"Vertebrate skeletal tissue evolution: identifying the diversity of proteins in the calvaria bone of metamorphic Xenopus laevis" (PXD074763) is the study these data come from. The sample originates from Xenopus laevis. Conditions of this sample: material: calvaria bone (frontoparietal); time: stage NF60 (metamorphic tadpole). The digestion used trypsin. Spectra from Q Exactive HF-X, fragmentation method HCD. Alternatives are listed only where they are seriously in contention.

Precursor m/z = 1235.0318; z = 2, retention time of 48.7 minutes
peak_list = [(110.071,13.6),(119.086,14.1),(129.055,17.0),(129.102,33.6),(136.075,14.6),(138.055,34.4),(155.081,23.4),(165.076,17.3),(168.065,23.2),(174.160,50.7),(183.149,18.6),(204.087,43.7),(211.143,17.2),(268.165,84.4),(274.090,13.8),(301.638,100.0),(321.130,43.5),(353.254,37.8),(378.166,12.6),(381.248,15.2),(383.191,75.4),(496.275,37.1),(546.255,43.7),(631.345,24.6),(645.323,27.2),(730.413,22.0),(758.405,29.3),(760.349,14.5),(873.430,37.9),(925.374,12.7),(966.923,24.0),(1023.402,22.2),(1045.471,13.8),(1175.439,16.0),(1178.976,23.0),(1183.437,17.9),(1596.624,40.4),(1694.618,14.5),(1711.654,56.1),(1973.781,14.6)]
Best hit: LPGIDYVN[+0.9840]GDLQC[+57.0215]HSFDSSNTE (90%)
Modified residues: deamidation on N8 and carbamidomethylation on C13 | Formula: C104H153N27O41S | Theoretical neutral mass: 2468.0438 Da | Mass error: +2.1 ppm | Cleavages seen: 10 of 21 | Residues whose order the peaks leave open: L1-P2, Y6-V7, G9-D10, L11-Q12, H14-D17, S18-E22
Marked peaks: [(110.071, "imm(H)"), (136.075, "imm(Y)"), (183.149, "a2"), (211.143, "b2"), (268.165, "b3"), (353.254, "a4"), (378.166, "int. DYV"), (381.248, "b4"), (383.191, "int. PGID"), (496.275, "b5"), (546.255, "int. PGIDY"), (645.323, "int. PGIDYV"), (730.413, "a7"), (758.405, "b7"), (873.430, "b8"), (966.923, "b17^2"), (1023.402, "y9"), (1045.471, "b10"), (1183.437, "y10"), (1596.624, "y14"), (1694.618, "y15-17"), (1711.654, "y15"), (1973.781, "y17")]